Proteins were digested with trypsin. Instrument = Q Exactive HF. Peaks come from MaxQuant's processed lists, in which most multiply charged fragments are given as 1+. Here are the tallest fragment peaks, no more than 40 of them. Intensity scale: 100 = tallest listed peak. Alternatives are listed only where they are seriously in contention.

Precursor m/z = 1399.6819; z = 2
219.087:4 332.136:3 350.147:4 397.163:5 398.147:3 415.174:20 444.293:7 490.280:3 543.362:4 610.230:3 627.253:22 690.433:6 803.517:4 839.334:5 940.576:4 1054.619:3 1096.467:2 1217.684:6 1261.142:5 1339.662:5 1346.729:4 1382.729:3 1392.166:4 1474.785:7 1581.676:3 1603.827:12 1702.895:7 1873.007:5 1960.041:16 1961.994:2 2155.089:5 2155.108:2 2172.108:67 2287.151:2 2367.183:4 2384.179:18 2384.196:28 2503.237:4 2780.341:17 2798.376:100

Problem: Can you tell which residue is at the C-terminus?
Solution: R, arginine.

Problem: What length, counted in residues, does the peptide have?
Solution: 24 residues.

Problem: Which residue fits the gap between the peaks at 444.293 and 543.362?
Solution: Measured gap 99.069 versus residue mass 99.068: a match to valine (V).

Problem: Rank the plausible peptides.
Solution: {"YNHPDPDSGLVEQEYNHLFVGLVR": "99%"}

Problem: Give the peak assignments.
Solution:
2798.376 precursor
2172.108 y19
2384.196 y21
627.253 b5
415.174 b3
1960.041 y17
1603.827 y13
1474.785 y12
444.293 y4
1702.895 y14
690.433 y6
1217.684 y10
839.334 b7
1873.007 y16
2155.089 y19-NH3
1261.142 y22(2+)
397.163 b3-H2O
940.576 y8
1346.729 y11
2367.183 y21-NH3
2503.237 y22-H2O
350.147 int. HPD
543.362 y5
803.517 y7
610.230 b5-NH3
398.147 b3-NH3
1054.619 y9
1581.676 b14
1096.467 b10
2287.151 y20